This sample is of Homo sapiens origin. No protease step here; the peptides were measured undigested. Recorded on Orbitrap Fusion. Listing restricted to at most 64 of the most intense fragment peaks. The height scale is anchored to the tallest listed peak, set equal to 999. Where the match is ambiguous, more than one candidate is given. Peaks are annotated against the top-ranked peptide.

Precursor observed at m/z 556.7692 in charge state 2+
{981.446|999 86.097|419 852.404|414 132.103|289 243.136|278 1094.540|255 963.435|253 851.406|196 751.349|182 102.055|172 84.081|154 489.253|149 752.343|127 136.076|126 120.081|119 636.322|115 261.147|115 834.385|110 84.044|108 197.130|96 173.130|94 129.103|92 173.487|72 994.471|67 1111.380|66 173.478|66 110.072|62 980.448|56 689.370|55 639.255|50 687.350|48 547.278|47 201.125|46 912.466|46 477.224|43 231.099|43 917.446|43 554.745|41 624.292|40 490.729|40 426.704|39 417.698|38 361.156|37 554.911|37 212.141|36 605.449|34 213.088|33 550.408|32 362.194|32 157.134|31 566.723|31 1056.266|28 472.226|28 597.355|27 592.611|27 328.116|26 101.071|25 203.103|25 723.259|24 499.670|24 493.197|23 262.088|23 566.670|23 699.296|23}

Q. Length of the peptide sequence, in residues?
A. It has 9 residues.

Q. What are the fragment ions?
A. b8 (981.45), L/I immonium (86.10), b7 (852.40), y1 (132.10), y2-H2O (243.14), b8-H2O (963.44), b6 (751.35), E immonium (102.06), K-NH3 immonium (84.08), b4 (489.25), F immonium (120.08), b5 (636.32), y2 (261.15), b7-H2O (834.39), E-H2O immonium (84.04), b6-CH4SO (687.35), y4 (477.22), internal-TE (231.10), b8-CH4SO (917.45), y5 (624.29), b7^2+ (426.70), b7-H2O^2+ (417.70), internal-M(ox)NV (361.16), b2-CH4SO (212.14), internal-TE-H2O (213.09), y3 (362.19), b4-NH3 (472.23), internal-TE-CO (203.10), internal-FDTE (493.20), internal-M(ox)N (262.09)

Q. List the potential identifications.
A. KM(ox)NVFDTEL
P(correct): 99%

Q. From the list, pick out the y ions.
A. y1, y2, y3, y4 and y5.

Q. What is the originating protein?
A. Sarcoplasmic/endoplasmic reticulum calcium ATPase 2 (ATP2A2, P16615), residues 451 to 459.